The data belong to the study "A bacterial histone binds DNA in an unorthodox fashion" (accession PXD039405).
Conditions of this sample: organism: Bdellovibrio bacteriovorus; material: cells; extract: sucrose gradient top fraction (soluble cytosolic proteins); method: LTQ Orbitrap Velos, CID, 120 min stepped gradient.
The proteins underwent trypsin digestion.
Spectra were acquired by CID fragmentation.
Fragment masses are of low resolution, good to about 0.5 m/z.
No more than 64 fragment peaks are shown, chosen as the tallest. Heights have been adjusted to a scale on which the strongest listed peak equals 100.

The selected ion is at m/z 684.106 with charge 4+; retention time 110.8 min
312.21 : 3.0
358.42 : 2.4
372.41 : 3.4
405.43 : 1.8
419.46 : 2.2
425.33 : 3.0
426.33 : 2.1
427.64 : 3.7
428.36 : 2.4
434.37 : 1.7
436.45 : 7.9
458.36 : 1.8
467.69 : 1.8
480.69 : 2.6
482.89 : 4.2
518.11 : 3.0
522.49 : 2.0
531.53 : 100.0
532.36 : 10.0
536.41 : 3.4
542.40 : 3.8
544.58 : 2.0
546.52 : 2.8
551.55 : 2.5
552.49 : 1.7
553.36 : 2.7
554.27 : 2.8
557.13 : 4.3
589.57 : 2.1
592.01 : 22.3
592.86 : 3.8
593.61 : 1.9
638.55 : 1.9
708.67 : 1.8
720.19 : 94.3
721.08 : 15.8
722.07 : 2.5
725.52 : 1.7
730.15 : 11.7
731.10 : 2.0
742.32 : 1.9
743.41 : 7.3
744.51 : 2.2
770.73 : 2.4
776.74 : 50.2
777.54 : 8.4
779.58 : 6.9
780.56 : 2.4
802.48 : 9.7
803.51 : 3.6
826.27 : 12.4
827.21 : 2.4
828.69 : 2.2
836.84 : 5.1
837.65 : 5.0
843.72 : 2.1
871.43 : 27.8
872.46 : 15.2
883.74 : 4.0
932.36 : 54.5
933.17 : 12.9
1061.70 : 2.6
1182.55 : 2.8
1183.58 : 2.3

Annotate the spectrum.
531.53 (y10²⁺), 592.01 (b9²⁺), 720.19 (y13²⁺), 730.15 (b11²⁺), 743.41 (b5), 744.51 (b5 13C), 776.74 (y14²⁺), 779.58 (b12²⁺), 826.27 (y15²⁺), 871.43 (b6), 872.46 (b6 13C), 883.74 (y16²⁺), 932.36 (y17²⁺), 1061.70 (y10), 1182.55 (b9), 1183.58 (b9 13C)

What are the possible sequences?
1. YHQQWQPDVLYVDPPGPKPEVLK, confident

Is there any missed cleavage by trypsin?
None.

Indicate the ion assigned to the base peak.
m/z 531.53 corresponds to y10²⁺, i.e. the last 10 residues (PPGPKPEVLK), charge 2+.

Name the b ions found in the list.
b5, b6, b9, b11 and b12.

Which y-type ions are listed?
y10, y13, y14, y15, y16 and y17.